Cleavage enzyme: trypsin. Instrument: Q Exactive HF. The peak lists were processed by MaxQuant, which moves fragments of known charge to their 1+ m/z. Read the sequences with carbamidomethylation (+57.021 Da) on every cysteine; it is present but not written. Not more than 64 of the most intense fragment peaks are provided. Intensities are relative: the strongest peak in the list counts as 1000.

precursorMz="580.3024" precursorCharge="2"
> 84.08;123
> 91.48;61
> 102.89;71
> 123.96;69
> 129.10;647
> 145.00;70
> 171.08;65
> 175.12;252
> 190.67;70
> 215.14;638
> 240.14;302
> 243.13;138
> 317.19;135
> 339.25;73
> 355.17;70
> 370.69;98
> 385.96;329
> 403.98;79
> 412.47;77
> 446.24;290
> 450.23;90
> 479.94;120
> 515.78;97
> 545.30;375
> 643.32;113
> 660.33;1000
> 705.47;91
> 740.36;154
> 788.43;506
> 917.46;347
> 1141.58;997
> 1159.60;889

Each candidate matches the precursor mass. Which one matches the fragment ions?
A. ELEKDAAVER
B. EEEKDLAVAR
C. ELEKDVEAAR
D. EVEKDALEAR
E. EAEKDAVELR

C (ELEKDVEAAR).

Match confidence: very high
Labelled peaks:
imm K-NH3 84.08
y1 175.12
a2 215.14
b2 243.13
y3 317.19
y4 446.24
y8-H2O++ 450.23
y9++ 515.78
y5 545.30
y6 660.33
y7 788.43
y8 917.46
parent 1159.60